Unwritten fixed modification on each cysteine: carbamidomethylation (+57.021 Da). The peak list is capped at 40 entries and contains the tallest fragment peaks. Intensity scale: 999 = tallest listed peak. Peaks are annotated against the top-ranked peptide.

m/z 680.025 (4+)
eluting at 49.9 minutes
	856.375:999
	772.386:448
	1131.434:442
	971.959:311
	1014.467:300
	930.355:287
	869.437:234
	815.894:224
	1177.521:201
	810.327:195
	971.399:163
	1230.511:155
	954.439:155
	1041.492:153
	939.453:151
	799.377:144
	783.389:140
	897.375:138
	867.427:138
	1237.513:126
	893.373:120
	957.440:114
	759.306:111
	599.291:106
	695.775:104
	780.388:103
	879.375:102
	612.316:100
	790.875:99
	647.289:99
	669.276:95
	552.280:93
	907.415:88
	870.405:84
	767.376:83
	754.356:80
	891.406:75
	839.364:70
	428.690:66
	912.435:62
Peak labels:
y5	599.291
y6 +C	759.306
y7 +P	856.375
y7^2+	428.690
y8 +D	971.399
y9 +C	1131.434
y10 +V	1230.511
y11^2+ +C	695.775
y14^2+ +TGA	810.327
b8	930.355
Rank 1: TCLSGHCNPATGACVCDPCHTGER
Posterior probability: 90%
Alternative assignments: n/a
Chemical formula: C104H165N37O39S5 | Intensity explained: 38% | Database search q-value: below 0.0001 | From protein: EGF family domain-containing protein (BN1205_013540, A0A125YRE7) | Location: 820-843 | Organism: Toxoplasma gondii | Order taken from the database: T1-N8, P9-A10, T11-A13, H20-R24

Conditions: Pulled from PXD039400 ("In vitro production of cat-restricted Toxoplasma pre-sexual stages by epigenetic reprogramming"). The study covers Homo sapiens and Toxoplasma gondii RH. enzyme=trypsin. Instrument of acquisition: Q Exactive HF.